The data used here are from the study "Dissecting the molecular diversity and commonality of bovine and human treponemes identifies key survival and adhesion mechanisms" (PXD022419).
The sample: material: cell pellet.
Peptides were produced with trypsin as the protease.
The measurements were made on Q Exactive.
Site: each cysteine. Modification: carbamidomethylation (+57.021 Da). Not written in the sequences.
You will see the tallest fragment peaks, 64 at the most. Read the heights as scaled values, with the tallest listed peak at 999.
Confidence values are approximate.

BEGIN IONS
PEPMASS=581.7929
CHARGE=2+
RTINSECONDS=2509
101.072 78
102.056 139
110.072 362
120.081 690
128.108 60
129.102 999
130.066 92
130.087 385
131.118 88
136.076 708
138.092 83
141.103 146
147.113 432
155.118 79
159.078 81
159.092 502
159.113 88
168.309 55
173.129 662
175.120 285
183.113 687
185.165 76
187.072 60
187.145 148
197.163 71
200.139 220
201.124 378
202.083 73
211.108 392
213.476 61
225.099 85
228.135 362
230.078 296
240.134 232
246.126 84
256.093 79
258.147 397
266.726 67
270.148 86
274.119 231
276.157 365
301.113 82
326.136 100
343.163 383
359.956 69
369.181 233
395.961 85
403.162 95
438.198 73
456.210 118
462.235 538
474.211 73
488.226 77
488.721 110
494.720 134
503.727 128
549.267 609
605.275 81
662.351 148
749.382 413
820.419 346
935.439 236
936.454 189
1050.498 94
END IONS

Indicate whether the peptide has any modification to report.
No, none to report.

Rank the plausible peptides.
{"LNDASLSWEK": "99%"}

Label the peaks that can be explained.
  102.056 immonium E
  129.102 y1-H2O
  130.087 y1-NH3
  147.113 y1
  159.092 immonium W
  200.139 a2
  211.108 b2-NH3
  228.135 b2
  258.147 y2-H2O
  276.157 y2
  301.113 internal-NDA
  326.136 b3-NH3
  343.163 b3
  403.162 internal-SWE
  462.235 y3
  549.267 y4
  662.351 y5
  749.382 y6
  820.419 y7
  935.439 y8

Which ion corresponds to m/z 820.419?
The peak at m/z 820.419 belongs to y7, i.e. the last 7 residues (ASLSWEK), charge 1+.

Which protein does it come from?
Elongation factor 4 (lepA, A0A0B7GSE2, Treponema phagedenis), residues 322 to 331.

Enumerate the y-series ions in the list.
y1, y2, y3, y4, y5, y6, y7 and y8.